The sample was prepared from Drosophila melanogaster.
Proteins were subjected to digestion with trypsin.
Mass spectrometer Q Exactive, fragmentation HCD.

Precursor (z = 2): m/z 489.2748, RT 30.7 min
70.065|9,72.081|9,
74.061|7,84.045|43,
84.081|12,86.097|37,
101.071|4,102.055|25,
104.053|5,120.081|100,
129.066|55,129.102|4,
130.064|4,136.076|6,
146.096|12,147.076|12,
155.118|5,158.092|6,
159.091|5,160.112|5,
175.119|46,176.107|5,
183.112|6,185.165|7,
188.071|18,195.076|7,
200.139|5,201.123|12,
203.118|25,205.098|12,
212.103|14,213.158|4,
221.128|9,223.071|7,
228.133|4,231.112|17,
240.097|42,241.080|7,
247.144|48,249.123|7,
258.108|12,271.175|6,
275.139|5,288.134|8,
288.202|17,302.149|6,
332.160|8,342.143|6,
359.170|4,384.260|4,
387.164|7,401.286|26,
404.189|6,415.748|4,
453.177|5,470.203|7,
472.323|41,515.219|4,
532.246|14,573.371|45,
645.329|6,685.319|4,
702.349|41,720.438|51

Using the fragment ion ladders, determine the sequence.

Converting the precursor at m/z 489.2748 (2+) to neutral mass gives 976.535 Da.

Take water plus a proton (19.018) as the start and read the y series from the C-terminus:
y1 175.119: +156.101 = R
y2 288.202: +113.083 = L/I
y3 401.286: +113.084 = L/I
y4 472.323: +71.037 = A
y5 573.371: +101.048 = T
y6 720.438: +147.067 = F
MH+ minus the last y ion: 257.10 = a gap (could be A + W, or E + Q, in either order)

From these steps alone: <257.10>FTALLR. L = Leu or Ile.

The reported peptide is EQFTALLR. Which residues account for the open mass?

257.10 Da is EQ, whose residues add up to 257.101.
Calculated mass 976.534 Da; observed 976.535 Da.

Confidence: very strong
Matched peaks:
74.061: imm T
84.045: imm E-H2O
86.097: imm L/I
101.071: imm Q
102.055: a1
120.081: imm F
158.092: y1-NH3
175.119: y1
221.128: int(FT-CO)
231.112: int(FT-H2O)
240.097: b2-H2O
241.080: b2-NH3
249.123: int(FT)
258.108: b2
271.175: y2-NH3
288.202: y2
384.260: y3-NH3
387.164: b3-H2O
401.286: y3
415.748: y7-H2O(2+)
472.323: y4
573.371: y5
720.438: y6